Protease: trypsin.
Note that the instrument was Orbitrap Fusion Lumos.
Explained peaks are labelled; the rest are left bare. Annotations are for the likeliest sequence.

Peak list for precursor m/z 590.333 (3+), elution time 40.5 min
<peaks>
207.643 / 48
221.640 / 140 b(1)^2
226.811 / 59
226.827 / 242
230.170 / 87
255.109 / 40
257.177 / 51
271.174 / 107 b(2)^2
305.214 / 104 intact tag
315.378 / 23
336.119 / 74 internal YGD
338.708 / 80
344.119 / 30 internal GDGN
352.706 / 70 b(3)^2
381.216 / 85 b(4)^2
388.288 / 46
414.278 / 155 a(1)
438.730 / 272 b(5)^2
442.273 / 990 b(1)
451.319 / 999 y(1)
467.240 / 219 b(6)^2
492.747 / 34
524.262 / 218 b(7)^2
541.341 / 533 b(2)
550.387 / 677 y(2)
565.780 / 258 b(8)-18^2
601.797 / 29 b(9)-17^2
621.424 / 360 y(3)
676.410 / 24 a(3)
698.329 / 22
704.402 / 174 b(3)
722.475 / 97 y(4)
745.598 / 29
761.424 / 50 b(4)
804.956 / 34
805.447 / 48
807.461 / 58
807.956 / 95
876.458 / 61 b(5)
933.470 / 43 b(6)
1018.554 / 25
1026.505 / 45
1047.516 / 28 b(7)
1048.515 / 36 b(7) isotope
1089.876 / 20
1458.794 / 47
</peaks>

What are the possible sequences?
[TMTpro]-HVYGDGNTAVK[TMTpro]
Confidence: very strong, 99%

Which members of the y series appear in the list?
y1, y2, y3 and y4.

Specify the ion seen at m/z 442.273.
Ion: b(1). m/z: 442.273. Corresponds to the first residue (H), charge 1+.

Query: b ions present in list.
b1, b2, b3, b4, b5, b6 and b7.